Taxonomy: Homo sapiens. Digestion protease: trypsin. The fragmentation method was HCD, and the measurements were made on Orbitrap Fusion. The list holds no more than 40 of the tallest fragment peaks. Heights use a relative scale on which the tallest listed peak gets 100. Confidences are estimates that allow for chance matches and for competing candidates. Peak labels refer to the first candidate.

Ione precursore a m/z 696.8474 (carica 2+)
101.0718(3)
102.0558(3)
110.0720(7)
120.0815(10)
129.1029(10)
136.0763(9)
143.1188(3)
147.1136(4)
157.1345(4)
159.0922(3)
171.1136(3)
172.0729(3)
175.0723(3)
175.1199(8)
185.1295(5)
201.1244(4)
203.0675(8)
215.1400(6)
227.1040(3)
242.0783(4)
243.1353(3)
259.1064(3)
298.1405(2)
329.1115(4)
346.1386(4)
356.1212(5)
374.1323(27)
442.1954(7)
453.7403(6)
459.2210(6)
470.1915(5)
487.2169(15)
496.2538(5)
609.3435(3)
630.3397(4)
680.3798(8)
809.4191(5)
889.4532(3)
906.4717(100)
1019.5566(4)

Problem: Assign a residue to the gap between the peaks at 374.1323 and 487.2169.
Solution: The residue matching the gap of 113.0846 is leucine or isoleucine (L/I), residue mass 113.0841.

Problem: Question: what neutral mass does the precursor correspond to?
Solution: 1391.680 Da. Working: subtract the proton mass 1.00728 from the m/z, then multiply by 2.

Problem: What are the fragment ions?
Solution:
  175.1199 y1 +R
  496.2538 y4 +ASY
  609.3435 y5 +I
  680.3798 y6 +A
  809.4191 y7 +E
  906.4717 y8 +P
  453.7403 y8^2
  1019.5566 y9 +I
  203.0675 b2 +DS
  374.1323 b4 +GN
  487.2169 b5 +I
  889.4532 y8-NH3
  242.0783 b3-H2O
  356.1212 b4-H2O
  470.1915 b5-NH3
  175.0723 a2
  346.1386 a4
  459.2210 a5
  157.1345 internal AI-CO
  172.0729 internal GN
  185.1295 internal AI
  227.1040 internal PE
  259.1064 internal SGN
  298.1405 internal PEA
  102.0558 imm(E)
  136.0763 imm(Y)

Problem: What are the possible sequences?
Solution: {"DSGNIPEAIASYR": "99%"}

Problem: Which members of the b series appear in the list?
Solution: b2, b4 and b5.